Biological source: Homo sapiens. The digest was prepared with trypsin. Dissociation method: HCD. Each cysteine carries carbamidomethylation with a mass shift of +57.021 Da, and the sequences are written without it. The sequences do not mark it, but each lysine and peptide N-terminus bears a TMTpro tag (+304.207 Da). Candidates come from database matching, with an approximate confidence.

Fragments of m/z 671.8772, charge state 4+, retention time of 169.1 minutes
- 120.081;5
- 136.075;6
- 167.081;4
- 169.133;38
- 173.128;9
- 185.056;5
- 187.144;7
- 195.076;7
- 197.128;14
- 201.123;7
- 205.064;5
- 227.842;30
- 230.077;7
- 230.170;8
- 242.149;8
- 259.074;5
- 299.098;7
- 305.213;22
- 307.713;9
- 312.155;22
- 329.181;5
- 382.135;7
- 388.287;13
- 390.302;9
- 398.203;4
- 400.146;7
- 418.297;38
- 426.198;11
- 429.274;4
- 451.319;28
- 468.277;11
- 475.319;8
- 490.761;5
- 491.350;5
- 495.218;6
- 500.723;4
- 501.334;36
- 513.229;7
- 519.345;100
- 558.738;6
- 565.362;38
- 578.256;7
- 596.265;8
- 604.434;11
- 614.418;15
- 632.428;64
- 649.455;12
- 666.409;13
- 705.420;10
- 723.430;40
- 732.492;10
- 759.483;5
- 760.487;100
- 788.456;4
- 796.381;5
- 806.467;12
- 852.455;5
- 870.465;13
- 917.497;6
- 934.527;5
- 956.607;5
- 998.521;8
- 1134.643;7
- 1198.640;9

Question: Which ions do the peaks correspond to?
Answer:
451.32	y1
565.36	y2
666.41	y3
723.43	y4
870.47	y5
998.52	y6
1198.64	y8
418.30	b1
519.35	b2
632.43	b3
760.49	b4
956.61	b6
705.42	y4-H2O
806.47	y5-CH4SO
852.46	y5-H2O
934.53	y6-CH4SO
490.76	y6-H2O++
1134.64	y8-CH4SO
501.33	b2-H2O
614.42	b3-H2O
390.30	a1
491.35	a2
604.43	a3
732.49	a4
169.13	PV-CO internal
173.13	IS-CO internal
197.13	PV internal
201.12	IS internal
205.06	M(+15.99)G internal
230.08	DN internal
242.15	LQ internal
312.16	PVD internal
329.18	SLQ internal
426.20	PVDN internal
513.23	PVDNS internal
305.21	cleaved tag

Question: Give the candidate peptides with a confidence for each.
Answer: LTLQPVDNSTISLQM(+15.99)GTNK
Chance of being right: 0.99

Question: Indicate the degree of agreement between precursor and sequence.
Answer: The calculated value is m/z 671.8751, and the resulting error is +3.2 ppm.